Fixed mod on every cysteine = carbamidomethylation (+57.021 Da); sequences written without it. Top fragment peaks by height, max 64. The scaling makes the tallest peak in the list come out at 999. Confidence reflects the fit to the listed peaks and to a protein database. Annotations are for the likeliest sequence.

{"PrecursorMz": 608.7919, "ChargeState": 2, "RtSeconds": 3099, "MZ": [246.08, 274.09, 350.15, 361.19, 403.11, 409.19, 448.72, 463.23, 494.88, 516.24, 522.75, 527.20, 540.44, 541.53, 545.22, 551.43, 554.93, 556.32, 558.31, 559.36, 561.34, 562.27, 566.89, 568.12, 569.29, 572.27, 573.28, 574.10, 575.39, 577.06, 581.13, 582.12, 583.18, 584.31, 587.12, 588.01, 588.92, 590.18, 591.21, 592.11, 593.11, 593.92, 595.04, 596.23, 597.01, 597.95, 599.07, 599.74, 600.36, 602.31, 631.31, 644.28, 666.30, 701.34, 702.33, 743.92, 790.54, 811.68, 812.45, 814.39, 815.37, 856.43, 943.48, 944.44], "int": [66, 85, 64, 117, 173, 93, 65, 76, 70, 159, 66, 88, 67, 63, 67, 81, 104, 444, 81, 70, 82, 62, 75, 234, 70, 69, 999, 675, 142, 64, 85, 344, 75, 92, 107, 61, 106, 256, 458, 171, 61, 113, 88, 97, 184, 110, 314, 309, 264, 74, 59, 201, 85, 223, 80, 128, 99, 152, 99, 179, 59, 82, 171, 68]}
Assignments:
  246.08 a2
  274.09 b2
  361.19 y2
  403.11 b3
  463.23 y7-H2O²⁺
  516.24 b4
  573.28 y4
  599.74 precursor-H2O²⁺
  644.28 b5
  701.34 y5
  702.33 y5 isotope
  814.39 y6
  815.37 y6 isotope
  856.43 b7
  943.48 y7
  944.44 y7 isotope
Peptide matches:
1) CLEIQPDWR: almost certain, 99%
Chemical formula: C53H81N15O16S | Neutral mass: 1215.569 Da | Stretches of unproven order: C1-L2, P6-D7, W8-R9

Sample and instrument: Only two runs are present: one labelled as a control and one labelled 'PDSSalt', probably a salt treatment or a different sample type. Protease: trypsin. The peptide ions were fragmented by CID. Expect fragment mass errors of up to 0.5 m/z.